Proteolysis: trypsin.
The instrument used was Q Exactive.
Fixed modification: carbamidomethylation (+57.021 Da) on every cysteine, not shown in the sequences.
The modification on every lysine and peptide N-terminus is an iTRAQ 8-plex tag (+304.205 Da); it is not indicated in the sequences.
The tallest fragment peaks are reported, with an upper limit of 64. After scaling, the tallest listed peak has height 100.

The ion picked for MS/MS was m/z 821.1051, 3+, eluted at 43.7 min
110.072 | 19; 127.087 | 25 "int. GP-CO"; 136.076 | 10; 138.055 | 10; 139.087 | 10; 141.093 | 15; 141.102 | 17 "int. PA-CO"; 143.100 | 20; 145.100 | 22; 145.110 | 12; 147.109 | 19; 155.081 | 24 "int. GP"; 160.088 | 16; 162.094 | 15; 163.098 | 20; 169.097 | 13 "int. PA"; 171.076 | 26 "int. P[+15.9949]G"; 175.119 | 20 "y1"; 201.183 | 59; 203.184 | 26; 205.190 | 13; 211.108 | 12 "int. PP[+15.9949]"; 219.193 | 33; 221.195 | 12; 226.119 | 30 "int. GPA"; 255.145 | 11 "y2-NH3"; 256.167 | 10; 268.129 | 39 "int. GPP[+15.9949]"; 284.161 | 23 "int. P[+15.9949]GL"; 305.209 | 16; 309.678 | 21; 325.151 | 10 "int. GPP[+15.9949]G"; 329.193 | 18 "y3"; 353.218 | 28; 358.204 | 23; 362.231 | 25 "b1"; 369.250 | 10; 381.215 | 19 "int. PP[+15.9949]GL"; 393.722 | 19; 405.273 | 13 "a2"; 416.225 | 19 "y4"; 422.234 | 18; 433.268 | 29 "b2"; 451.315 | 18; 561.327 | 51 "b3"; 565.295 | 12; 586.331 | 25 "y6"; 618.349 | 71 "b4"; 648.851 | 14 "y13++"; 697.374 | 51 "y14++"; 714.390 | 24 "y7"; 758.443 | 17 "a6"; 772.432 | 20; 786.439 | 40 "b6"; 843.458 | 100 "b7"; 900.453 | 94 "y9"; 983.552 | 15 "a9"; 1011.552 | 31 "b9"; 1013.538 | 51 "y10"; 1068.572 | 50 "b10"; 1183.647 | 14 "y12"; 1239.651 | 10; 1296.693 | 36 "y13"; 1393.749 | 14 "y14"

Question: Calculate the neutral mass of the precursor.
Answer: 2460.293 Da, found by subtracting 1.00728 from the m/z and multiplying the difference by 3.

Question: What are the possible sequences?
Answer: GAQGPAGPAGPP[+15.9949]GLIGEQGISGPR, probable